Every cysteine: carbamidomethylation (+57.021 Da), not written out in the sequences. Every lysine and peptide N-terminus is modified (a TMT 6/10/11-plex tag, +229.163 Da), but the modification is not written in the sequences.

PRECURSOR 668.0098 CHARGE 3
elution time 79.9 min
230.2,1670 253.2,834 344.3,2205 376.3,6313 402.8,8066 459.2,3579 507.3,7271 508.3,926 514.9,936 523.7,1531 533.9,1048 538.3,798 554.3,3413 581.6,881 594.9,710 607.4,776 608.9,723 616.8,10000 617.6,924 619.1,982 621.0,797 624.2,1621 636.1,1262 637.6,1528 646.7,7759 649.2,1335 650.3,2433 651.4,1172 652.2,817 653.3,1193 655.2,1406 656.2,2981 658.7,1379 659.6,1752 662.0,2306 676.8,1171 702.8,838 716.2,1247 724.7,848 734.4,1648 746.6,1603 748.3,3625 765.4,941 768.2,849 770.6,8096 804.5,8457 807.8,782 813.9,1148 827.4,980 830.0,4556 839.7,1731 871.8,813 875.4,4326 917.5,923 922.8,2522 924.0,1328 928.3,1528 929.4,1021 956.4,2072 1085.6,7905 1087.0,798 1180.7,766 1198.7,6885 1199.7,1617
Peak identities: 376.3 (y1 +K), 507.3 (y2 +M), 804.5 (y4 +HC), 402.8 (y4++), 917.5 (y5 +I), 459.2 (y5++), 616.8 (y8++ +GEE), 830.0 (y12++), 344.3 (b1 +N), 554.3 (b3 +PI), 770.6 (b5 +TD), 827.4 (b6 +G), 956.4 (b7 +E), 1085.6 (b8 +E), 1198.7 (b9 +I), 748.3 (b11++ +HC), 813.9 (b12++ +M), 637.6 (b4-H2O), 1180.7 (b9-H2O), 659.6 (b10-H2O++), 508.3 (y2 iso1), 1199.7 (b9 iso1)
Sequence: NPITDGEEIHCMK
Estimated probability: 99%
Chemical formula: C79[13C]8H142N20[15N]2O27S2
Theoretical neutral mass: 2001.0065 Da
Bonds covered: 9 of 12
Source protein: Uncharacterized protein (PAPYR_7882, A0ABQ8UBU1)
Protein positions: 84-96
Precursor neutral mass: 2001.008 Da
Order not fixed by the main ion series: P2-I3, T4-D5, H10-C11

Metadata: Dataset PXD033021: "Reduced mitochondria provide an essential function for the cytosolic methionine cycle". Sample source (organism): Paratrimastix pyriformis. Experimental condition: material: cells; tmt channels: differential centrifugation subcellular fractions (LOPIT). Proteolytic enzyme: trypsin. Mass spectrometer Orbitrap Fusion, fragmentation CID. Fragment masses are of low resolution, good to about 0.5 m/z.